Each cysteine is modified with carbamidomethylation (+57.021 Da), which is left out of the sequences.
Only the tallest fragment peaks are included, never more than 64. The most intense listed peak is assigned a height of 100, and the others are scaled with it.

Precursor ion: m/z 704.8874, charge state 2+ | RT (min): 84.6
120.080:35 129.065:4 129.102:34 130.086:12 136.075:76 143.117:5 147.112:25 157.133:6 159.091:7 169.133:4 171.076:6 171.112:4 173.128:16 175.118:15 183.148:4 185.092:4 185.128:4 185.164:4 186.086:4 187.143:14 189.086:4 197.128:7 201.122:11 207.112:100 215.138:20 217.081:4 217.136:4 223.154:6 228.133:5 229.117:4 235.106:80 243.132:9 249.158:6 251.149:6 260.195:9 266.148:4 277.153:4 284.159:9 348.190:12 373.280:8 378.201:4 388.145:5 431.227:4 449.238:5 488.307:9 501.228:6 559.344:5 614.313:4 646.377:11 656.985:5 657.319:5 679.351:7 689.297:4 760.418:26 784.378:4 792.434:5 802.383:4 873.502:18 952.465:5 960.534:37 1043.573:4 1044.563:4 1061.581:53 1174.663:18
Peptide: AYLTSLNSADLLK (0.99)
Chemical formula: C63H105N15O21 | Calculated mass: 1407.7609 Da | Intensity explained: 78% | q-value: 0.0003 | Protein match: Myosin-4 (Myh4, Q5SX39) | Position in protein: 388-400 | Protein's organism: Mus musculus | Neutral mass: 1407.760 Da | Termini: one end was not made by the enzyme | Residues whose order the peaks leave open: A1-Y2
Assigned peaks:
120.080 35 unassigned
129.065 4 unassigned
129.102 34 y(1)-H2O
130.086 12 y(1)-NH3
136.075 76 imm Y
143.117 5 unassigned
147.112 25 y(1)
157.133 6 unassigned
159.091 7 unassigned
169.133 4 unassigned
171.076 6 int TS-H2O
171.112 4 unassigned
173.128 16 int SL-CO
175.118 15 unassigned
183.148 4 unassigned
185.092 4 unassigned
185.128 4 unassigned
185.164 4 unassigned
186.086 4 unassigned
187.143 14 int LT-CO
189.086 4 int TS
197.128 7 int LT-H2O
201.122 11 int SL
207.112 100 a(2)
215.138 20 int LT
217.081 4 unassigned
217.136 4 unassigned
223.154 6 unassigned
228.133 5 int LN
229.117 4 int DL
235.106 80 b(2)
243.132 9 unassigned
249.158 6 int YL-CO
251.149 6 unassigned
260.195 9 y(2)
266.148 4 unassigned
277.153 4 int YL
284.159 9 unassigned
348.190 12 b(3)
373.280 8 y(3)
378.201 4 int YLT
388.145 5 int NSAD
431.227 4 b(4)-H2O
449.238 5 b(4)
488.307 9 y(4)
501.228 6 unassigned
559.344 5 y(5)
614.313 4 unassigned
646.377 11 y(6)
656.985 5 unassigned
657.319 5 unassigned
679.351 7 unassigned
689.297 4 unassigned
760.418 26 y(7)
784.378 4 unassigned
792.434 5 unassigned
802.383 4 unassigned
873.502 18 y(8)
952.465 5 unassigned
960.534 37 y(9)
1043.573 4 y(10)-H2O
1044.563 4 y(10)-NH3
1061.581 53 y(10)
1174.663 18 y(11)

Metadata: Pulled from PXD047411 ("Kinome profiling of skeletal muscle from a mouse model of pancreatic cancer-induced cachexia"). The sample derives from Mus musculus. The study examines how pancreatic cancer-induced cachexia changes the active kinome of skeletal muscle. Mice received orthotopic pancreatic cancer cells or a sham surgery. Quadriceps muscle was collected when tumour-bearing mice showed cachexia and was profiled by kinase inhibitor bead enrichment and LC-MS/MS. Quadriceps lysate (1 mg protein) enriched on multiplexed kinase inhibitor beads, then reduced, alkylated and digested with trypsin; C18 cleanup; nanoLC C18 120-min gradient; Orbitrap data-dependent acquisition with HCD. Experimental condition: strain: C57BL/6J; material: quadriceps muscle; extract: multiplexed kinase inhibitor bead enrichment. Digestion enzyme: trypsin. The peptide ions were fragmented by HCD; the mass spectrometer was Q Exactive HF.